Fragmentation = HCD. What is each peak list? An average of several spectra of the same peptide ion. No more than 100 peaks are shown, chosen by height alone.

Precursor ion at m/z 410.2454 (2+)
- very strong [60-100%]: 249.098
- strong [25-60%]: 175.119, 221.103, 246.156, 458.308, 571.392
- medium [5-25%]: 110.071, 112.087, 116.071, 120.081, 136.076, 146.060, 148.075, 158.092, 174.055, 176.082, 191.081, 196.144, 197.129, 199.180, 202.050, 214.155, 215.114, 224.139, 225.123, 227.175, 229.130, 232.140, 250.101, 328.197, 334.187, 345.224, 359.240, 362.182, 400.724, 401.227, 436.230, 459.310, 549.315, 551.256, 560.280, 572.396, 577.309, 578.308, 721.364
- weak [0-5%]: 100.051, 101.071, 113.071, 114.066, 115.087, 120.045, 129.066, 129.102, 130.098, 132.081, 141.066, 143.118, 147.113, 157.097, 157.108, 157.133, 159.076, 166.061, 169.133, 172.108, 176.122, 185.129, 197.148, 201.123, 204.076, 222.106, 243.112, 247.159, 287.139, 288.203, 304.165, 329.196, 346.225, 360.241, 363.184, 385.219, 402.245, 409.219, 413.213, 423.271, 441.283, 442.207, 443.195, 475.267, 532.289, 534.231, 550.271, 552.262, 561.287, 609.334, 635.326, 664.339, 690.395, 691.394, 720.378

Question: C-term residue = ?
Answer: Arginine, written R.

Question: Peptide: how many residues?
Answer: Residues: 7.

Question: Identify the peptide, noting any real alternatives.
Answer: Q[-17.0265]HLLVAR, probability 99%

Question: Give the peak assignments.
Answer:
110.071  immonium H
112.087  immonium R-NH3
157.108  y1-H2O
158.092  y1-NH3
175.119  y1
176.122  y1 iso1
199.180  internal LL-CO
221.103  a2
222.106  a2 iso1
227.175  internal LL
229.130  y2-NH3
246.156  y2
247.159  y2 iso1
249.098  b2
250.101  b2 iso1
328.197  y3-NH3
329.196  y3-NH3 iso1
334.187  a3
345.224  y3
346.225  y3 iso1
362.182  b3
363.184  b3 iso1
441.283  y4-NH3
458.308  y4
459.310  y4 iso1
475.267  b4
571.392  y5
572.396  y5 iso1

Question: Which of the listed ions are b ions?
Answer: b2, b3 and b4.